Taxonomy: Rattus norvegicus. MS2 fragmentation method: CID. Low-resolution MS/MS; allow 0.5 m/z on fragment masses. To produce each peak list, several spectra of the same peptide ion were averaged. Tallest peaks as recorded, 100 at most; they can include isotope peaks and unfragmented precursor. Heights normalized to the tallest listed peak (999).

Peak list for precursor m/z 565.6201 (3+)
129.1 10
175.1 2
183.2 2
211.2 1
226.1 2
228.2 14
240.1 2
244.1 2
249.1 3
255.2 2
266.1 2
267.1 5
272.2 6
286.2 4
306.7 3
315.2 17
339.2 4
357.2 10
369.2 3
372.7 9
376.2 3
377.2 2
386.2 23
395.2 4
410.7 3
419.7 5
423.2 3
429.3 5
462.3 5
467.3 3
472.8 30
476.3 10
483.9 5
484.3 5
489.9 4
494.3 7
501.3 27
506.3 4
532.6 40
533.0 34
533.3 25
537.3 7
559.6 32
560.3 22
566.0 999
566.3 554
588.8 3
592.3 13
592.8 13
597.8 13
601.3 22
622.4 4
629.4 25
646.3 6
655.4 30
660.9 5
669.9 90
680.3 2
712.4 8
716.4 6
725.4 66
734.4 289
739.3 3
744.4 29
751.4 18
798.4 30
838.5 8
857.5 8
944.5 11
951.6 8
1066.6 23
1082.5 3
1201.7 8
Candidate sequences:
  VKEHQESLDKDNPR 99%
Mods: none
Monoisotopic mass: 1693.8384 Da
Bond coverage: 12 of 13
Source protein: Cytochrome P450 2C11 (Cyp2c11, P08683)
Species: Rattus norvegicus
Peaks accounted for: 272.2 [y2]; 386.2 [y3]; 501.3 [y4]; 629.4 [y5]; 315.2 [y5++]; 744.4 [y6]; 372.7 [y6++]; 857.5 [y7]; 944.5 [y8]; 472.8 [y8++]; 537.3 [y9++]; 1201.7 [y10]; 601.3 [y10++]; 669.9 [y11++]; 734.4 [y12++]; 798.4 [y13++]; 532.6 [y13+++]; 228.2 [b2]; 357.2 [b3]; 494.3 [b4]; 751.4 [b6]; 838.5 [b7]; 951.6 [b8]; 1066.6 [b9]; 597.8 [b10++]; 655.4 [b11++]; 712.4 [b12++]; 592.3 [y10-H2O++]; 725.4 [y12-H2O++]; 646.3 [b11-H2O++]; 559.6 [p-H2O+++]